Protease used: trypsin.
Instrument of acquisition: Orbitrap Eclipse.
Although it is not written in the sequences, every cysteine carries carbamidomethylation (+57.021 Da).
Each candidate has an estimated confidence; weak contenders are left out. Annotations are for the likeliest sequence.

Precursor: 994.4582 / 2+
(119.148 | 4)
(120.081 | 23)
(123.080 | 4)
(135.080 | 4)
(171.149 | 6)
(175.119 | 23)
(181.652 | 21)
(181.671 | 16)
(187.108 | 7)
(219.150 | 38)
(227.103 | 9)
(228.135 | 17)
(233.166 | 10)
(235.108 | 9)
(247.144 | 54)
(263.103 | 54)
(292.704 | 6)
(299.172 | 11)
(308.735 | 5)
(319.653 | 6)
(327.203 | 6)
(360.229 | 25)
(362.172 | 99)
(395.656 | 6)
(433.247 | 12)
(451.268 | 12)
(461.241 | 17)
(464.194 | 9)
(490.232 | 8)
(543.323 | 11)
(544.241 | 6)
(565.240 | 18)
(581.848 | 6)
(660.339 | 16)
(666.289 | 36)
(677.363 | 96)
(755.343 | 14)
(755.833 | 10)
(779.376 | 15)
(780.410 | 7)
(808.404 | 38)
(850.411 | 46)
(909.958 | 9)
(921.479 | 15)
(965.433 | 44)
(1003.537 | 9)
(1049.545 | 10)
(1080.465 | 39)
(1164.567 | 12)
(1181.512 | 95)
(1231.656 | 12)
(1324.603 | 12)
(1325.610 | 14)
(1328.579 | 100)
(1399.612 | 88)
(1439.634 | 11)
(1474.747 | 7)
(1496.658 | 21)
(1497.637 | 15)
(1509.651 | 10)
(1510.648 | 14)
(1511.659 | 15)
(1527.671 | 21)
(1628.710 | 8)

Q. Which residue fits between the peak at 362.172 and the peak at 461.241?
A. The distance between the peaks is 99.069, which fits the residue mass of valine (V), 99.068.

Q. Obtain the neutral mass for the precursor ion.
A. Mass (neutral) 1986.902 Da, computed as (m/z − 1.00728) × 2.

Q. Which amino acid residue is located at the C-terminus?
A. Arginine, R.

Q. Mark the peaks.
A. y(1) 175.119, y(3) 464.194, y(4) 565.240, y(5) 666.289, y(6) 779.376, y(7) 850.411, y(8) 965.433, y(9) 1080.465, y(10) 1181.512, y(11) 1328.579, y(12) 1399.612, y(13) 1527.671, b(2) 263.103, b(3) 362.172, b(4) 461.241, b(6) 660.339, y(13)-H2O 1509.651, y(13)-NH3 1510.648, y(13)-H2O(2+) 755.343, y(13)-NH3(2+) 755.833, a(2) 235.108, a(4) 433.247, int(VQ) 228.135, int(VQA) 299.172, int(VVQ) 327.203, F immonium 120.081, y(13)-NH3 iso1 1511.659

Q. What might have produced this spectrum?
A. FDVVQAFTDDALTTCER
Estimated probability: 99%
Another precursor seems to contribute: VFIMGDCDQLMPEYLR (2+), giving b(2) 247.144, b(3) 360.229, y(3) 451.268, y(5) 677.363, y(6) 808.404, y(8) 1049.545, y(9) 1164.567, y(10) 1324.603, y(11) 1439.634, y(12) 1496.658